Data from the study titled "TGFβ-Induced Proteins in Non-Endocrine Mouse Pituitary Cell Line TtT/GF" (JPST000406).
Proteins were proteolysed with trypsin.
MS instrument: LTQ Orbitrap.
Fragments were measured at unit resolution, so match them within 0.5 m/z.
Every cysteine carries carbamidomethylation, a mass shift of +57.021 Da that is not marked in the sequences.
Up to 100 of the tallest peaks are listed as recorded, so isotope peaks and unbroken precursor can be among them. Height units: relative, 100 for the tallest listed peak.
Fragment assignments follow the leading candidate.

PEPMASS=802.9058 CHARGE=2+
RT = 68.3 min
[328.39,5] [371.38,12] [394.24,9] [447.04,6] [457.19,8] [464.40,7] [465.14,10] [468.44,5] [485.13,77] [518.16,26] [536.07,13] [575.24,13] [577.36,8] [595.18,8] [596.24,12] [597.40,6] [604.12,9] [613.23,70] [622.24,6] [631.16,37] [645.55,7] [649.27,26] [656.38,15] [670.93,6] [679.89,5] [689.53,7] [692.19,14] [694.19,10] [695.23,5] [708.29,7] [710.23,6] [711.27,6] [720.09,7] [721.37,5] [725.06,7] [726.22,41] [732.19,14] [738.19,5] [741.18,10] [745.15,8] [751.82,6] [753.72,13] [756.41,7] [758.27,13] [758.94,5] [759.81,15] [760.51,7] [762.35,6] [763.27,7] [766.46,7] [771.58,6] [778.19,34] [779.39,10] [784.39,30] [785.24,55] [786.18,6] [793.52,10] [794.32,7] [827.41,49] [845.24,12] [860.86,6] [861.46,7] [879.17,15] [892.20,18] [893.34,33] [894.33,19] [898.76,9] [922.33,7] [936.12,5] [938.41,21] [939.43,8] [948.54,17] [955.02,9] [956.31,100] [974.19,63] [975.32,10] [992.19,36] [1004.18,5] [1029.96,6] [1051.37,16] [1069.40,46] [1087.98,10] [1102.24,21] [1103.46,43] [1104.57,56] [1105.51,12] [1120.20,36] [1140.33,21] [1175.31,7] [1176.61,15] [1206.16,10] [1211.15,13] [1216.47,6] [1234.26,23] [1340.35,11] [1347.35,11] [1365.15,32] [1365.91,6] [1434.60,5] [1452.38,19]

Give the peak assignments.
y4: 485.13
y5: 613.23
y6: 726.22
y7: 827.41
y8: 956.31
y9: 1069.40
y10: 1140.33
y12: 1340.35
b3: 394.24
b4: 465.14
b5: 536.07
b6: 649.27
b7: 778.19
b8: 879.17
b9: 992.19
b10: 1120.20
b11: 1234.26
b13: 1452.38
y5-H2O: 595.18
y6-H2O: 708.29
y8-H2O: 938.41
y9-H2O: 1051.37
b4-H2O: 447.04
b5-H2O: 518.16
b6-H2O: 631.16
b10-H2O: 1102.24
b11-H2O: 1216.47
b12-H2O: 1347.35
b13-H2O: 1434.60
y8-H2O iso1: 939.43

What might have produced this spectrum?
TYEAALETIQNMSK[Label:13C(6)]
ID confidence: 99%

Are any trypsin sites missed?
There are none.